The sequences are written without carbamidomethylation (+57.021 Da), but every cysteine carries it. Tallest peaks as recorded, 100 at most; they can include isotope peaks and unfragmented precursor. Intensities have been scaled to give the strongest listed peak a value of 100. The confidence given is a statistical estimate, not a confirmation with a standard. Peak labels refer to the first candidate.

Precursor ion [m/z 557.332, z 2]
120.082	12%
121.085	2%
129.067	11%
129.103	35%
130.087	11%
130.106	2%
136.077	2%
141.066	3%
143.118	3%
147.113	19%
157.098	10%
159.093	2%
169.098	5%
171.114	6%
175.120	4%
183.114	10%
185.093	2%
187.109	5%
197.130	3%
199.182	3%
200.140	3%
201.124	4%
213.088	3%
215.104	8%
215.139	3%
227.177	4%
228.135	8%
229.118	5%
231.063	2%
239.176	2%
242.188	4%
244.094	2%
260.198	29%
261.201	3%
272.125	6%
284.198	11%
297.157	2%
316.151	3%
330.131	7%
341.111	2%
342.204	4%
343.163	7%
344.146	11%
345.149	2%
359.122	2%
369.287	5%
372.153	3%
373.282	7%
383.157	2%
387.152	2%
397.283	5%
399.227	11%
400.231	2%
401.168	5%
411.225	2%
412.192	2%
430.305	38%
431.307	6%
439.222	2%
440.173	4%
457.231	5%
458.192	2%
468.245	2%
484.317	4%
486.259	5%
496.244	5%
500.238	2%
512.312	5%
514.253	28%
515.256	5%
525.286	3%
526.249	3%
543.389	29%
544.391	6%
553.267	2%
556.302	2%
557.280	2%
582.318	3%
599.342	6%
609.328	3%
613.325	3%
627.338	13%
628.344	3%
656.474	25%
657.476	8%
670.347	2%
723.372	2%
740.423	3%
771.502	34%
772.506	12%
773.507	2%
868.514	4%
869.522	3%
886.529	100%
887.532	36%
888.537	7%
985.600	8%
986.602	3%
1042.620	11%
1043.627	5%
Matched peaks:
- y1, 147.11
- y2, 260.20
- y3, 373.28
- y4, 430.31
- y5, 543.39
- y6, 656.47
- y7, 771.50
- y8, 886.53
- y9, 985.60
- y10, 1042.62
- b2, 129.07
- b3, 228.14
- b4, 343.16
- b5, 458.19
- y1-18, 129.10
- y1-17, 130.09
- y2-18, 242.19
- y8-18, 868.51
- b6-18, 553.27
- b8-18, 723.37
- a3, 200.14
- internal LG-28, 143.12
- internal GV, 157.10
- internal LG, 171.11
- internal VD-28, 187.11
- internal LL-28, 199.18
- internal DL-28, 201.12
- internal VD, 215.10
- internal LL, 227.18
- internal DL, 229.12
- internal DD, 231.06
- internal GVD, 272.13
- internal LLG, 284.20
- internal VDD, 330.13
- internal DLL, 342.20
- internal DDL, 344.15
- internal GVDD, 387.15
- internal LLGI, 397.28
- internal DLLG, 399.23
- internal DDLL, 457.23
- y1-18 iso1, 130.11
- y2 iso1, 261.20
- internal DDL iso1, 345.15
- internal DLLG iso1, 400.23
- y4 iso1, 431.31
- y5 iso1, 544.39
- y6 iso1, 657.48
- y7 iso1, 772.51
- y7 iso2, 773.51
- y8-18 iso1, 869.52
- y8 iso1, 887.53
- y8 iso2, 888.54
- y9 iso1, 986.60
- y10 iso1, 1043.63
Top candidate: AGVDDLLGILK
Match probability: 0.99
Modifications: none
Theoretical neutral mass: 1112.6441 Da
Intensity explained: 76%
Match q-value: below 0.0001
Precursor neutral mass: 1112.649 Da
Residues the ladder does not order: none

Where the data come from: The sample derives from Arabidopsis thaliana. Sample details: strain: Col-0; genotype: wild type; material: seedlings (cotyledons); treatment: none (no lincomycin); time: 6 days after sowing; extract: soluble protein fraction. Protein cleavage by trypsin. MS instrument: Q Exactive.